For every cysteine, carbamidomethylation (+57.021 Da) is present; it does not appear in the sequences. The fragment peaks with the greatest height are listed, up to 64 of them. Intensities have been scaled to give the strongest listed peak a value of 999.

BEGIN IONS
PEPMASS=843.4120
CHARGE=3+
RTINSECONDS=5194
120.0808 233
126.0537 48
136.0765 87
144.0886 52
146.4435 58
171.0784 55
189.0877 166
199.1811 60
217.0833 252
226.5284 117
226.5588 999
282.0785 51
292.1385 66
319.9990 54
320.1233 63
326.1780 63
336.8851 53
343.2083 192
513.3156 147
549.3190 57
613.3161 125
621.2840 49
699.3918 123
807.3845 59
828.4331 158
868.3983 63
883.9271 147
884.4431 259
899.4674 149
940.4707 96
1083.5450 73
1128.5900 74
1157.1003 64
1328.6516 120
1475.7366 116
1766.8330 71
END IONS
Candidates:
1. SEFDGILPGHFAETQAEWGLPAR, probability 99%
Modifications: none; Monoisotopic mass: 2527.2132 Da; Precursor error: +0.4 ppm; Intensity explained: 48%; Bond coverage: 11 of 22; Protein match: Mannosyltransferase (FOMPIDRAFT_143114, S8EAA4); Stretches of unproven order: S1-E2, F3-I6, P8-H10, A12-E13, T14-Q15, G19-L20, P21-R23
Explained peaks: y3 at 343.2083, y5 at 513.3156, y6 at 699.3918, y7 at 828.4331, y8 at 899.4674, y10 at 1128.5900, y12 at 1328.6516, y13 at 1475.7366, y16 at 1766.8330, y16^2 at 883.9271, y17^2 at 940.4707, b2 at 217.0833, y3-NH3 at 326.1780, a2 at 189.0877, int. PGH at 292.1385, int. FDG at 320.1233, immonium F at 120.0808

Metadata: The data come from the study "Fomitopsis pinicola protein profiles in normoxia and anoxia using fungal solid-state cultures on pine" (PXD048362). The biological material was derived from Fomitopsis pinicola. Enzyme used for proteolysis: trypsin. MS used: Orbitrap Exploris 480.